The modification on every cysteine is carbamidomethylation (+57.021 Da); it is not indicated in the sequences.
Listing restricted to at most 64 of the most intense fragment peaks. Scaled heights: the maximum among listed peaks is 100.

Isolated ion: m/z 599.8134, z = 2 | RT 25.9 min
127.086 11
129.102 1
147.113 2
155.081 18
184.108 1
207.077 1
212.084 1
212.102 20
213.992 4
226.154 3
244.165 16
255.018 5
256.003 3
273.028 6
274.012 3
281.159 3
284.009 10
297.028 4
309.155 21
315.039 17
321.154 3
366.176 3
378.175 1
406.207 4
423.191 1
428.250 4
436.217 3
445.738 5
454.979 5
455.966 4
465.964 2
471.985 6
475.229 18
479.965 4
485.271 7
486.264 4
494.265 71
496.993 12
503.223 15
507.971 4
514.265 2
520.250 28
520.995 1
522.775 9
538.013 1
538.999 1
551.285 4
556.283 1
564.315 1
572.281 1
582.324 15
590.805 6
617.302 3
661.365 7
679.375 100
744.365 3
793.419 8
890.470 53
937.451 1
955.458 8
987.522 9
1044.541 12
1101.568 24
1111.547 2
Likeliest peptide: PGGPPNPPGPSPK
Probability correct: 0.99
Modifications: none
Elemental formula: C54H83N15O16
Theoretical neutral mass: 1197.6142 Da
Precursor mass error: -1.6 ppm
Matched intensity: 79%
Backbone bonds with an ion: 11 of 12
Protein match: Protein Wiz (WIZ, O95785)
Protein positions: 1096-1108
Taxon: Homo sapiens
Precursor neutral mass: 1197.612 Da
Interpreted peaks: {"a2+": 127.09, "y1-H2O+": 129.10, "y1+": 147.11, "b2+": 155.08, "a3+": 184.11, "b3+": 212.10, "y2-H2O+": 226.15, "y2+": 244.17, "a4+": 281.16, "b4+": 309.16, "internal-GPPN": 366.18, "b5+": 406.21, "y4+": 428.25, "internal-PPGPS": 436.22, "y9++": 445.74, "y5+": 485.27, "y10++": 494.27, "b6-NH3+": 503.22, "y11-NH3++": 514.27, "b6+": 520.25, "y11++": 522.78, "y12++": 551.29, "y6-H2O+": 564.32, "y6+": 582.32, "precursor-H2O++": 590.81, "b7+": 617.30, "y7-H2O+": 661.37, "y7+": 679.38, "y8+": 793.42, "y9+": 890.47, "b11-H2O+": 937.45, "b11+": 955.46, "y10+": 987.52, "y11+": 1044.54, "y12+": 1101.57}

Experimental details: The sample under study is from Homo sapiens. Digestion was done with trypsin. Precursors were fragmented using HCD.